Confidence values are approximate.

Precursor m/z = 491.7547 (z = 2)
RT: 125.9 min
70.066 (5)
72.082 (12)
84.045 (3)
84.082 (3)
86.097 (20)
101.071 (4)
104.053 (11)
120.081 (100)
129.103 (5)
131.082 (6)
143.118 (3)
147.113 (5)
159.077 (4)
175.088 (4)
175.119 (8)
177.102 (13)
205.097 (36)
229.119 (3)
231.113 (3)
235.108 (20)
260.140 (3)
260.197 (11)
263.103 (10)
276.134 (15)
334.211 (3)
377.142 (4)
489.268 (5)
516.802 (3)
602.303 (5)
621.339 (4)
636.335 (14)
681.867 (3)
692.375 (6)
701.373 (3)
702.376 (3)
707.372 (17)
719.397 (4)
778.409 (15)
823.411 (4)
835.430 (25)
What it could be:
  FGAAFNDLK 99%
Calculated mass: 981.4920 Da
Precursor error: +2.9 ppm
Intensity explained: 69%
Residues the ladder does not order: N6-D7
Marked peaks:
imm. K-NH3 84.082
imm. L/I 86.097
imm. F 120.081
y1-H2O 129.103
y1 147.113
a2 177.102
b2 205.097
int(DL) 229.119
y2 260.197
b3 276.134
int(FND) 377.142
y4 489.268
y5 636.335
y6 707.372
y7 778.409
y8 835.430

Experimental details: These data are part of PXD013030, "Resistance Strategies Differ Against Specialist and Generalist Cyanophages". Experimental condition: organism: Synechococcus; treatment: cyanophage infection. Protease used: trypsin. Fragmentation was carried out by HCD, with Q Exactive as the instrument.